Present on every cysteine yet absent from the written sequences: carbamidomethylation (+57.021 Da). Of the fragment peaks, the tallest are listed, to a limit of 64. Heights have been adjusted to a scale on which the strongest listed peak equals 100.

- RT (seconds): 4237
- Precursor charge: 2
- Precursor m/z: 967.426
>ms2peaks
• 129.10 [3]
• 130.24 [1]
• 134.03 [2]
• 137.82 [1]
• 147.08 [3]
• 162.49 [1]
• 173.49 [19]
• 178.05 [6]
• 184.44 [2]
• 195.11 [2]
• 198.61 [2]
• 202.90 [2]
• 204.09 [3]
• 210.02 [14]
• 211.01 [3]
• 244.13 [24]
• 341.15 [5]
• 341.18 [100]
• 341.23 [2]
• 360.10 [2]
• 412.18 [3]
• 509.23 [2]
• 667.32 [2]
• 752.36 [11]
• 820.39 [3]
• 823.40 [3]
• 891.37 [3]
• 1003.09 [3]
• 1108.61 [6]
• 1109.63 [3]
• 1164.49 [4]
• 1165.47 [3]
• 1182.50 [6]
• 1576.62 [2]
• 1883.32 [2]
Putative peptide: QYKDMMNEAAPQDAPPQ (fairly confident, 90%)
Modified residues: none
Formula: C81H124N22O29S2
Matched intensity: 65%
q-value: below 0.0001
Stretches of unproven order: Q1-A9, P11-A14
Explained peaks: y1 (147.08), internal PP (195.11), y2 (244.13), internal PQD (341.15), y3 (341.18), y5-H2O (509.23), y7 (752.36), y8 (823.40), b10-H2O (1164.49), b10-NH3 (1165.47), b10 (1182.50), b14-NH3 (1576.62)

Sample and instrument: The sample was taken from Mus musculus. The digest was prepared with trypsin. Peptides were fragmented with HCD and the spectra were recorded on Orbitrap Fusion Lumos.